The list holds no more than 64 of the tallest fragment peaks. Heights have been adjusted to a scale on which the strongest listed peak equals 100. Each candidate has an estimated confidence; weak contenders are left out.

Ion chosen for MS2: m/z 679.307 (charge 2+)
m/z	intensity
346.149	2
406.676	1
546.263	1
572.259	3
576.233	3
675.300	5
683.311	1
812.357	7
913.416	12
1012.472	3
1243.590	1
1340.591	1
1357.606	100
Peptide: DVMVTHVDDNGR, almost certain
PTMs: none
Chemical formula: C54H88N18O21S
Calculated mass: 1356.6092 Da
Bonds covered: 5 of 11
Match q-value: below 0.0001
Protein match: Probable endonuclease LCL3 (PDIGIT_LOCUS14342, A0A9W4XR30)
Residues: 653-664
Organism: Periconia digitata
Ion assignments: [(576.233, "y5"), (675.300, "y6"), (812.357, "y7"), (1012.472, "y9"), (572.259, "y10^2"), (683.311, "b6"), (1357.606, "p")]

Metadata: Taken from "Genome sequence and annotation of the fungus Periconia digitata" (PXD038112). Sample source (organism): Periconia digitata. Sample conditions: strain: Y3 (CNCM I-4278); material: mycelium. The sample was digested using trypsin. MS used: timsTOF Pro.